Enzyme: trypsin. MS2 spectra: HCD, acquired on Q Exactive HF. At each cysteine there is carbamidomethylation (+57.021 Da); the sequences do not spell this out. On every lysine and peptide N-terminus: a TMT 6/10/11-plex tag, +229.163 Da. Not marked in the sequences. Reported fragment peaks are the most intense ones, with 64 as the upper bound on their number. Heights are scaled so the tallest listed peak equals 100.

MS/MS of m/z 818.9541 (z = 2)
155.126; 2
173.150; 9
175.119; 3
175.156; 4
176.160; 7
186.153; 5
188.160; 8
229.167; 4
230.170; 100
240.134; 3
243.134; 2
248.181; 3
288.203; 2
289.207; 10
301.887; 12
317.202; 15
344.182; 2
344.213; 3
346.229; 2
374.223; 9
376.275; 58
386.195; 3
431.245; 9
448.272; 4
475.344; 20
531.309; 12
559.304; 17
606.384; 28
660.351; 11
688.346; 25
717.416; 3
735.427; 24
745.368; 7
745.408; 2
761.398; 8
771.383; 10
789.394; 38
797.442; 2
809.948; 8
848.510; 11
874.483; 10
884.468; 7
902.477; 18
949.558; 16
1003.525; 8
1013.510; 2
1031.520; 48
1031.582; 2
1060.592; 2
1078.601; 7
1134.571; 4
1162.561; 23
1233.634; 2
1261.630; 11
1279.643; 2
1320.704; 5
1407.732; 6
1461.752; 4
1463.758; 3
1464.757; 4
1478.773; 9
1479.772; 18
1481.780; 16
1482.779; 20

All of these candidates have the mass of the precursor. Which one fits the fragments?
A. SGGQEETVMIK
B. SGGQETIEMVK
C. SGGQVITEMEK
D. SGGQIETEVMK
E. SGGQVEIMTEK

SGGQETIEMVK (B). The counts of b and y ions that match are 10 for A, 18 for B, 8 for C, 12 for D and 9 for E.

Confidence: 0.99
Interpreted peaks:
| m/z | ion |
|---|---|
| 230.170 | whole tag |
| 243.134 | internal IE |
| 289.207 | a1 |
| 317.202 | b1 |
| 344.182 | internal ETI |
| 346.229 | a2 |
| 374.223 | b2 |
| 376.275 | y1 |
| 431.245 | b3 |
| 475.344 | y2 |
| 531.309 | a4 |
| 559.304 | b4 |
| 606.384 | y3 |
| 660.351 | a5 |
| 688.346 | b5 |
| 717.416 | y4-H2O |
| 735.427 | y4 |
| 761.398 | a6 |
| 771.383 | b6-H2O |
| 789.394 | b6 |
| 809.948 | parent-H2O^2+ |
| 848.510 | y5 |
| 874.483 | a7 |
| 884.468 | b7-H2O |
| 902.477 | b7 |
| 949.558 | y6 |
| 1003.525 | a8 |
| 1013.510 | b8-H2O |
| 1031.520 | b8 |
| 1060.592 | y7-H2O |
| 1078.601 | y7 |
| 1134.571 | a9 |
| 1162.561 | b9 |
| 1233.634 | a10 |
| 1261.630 | b10 |
| 1320.704 | y10 |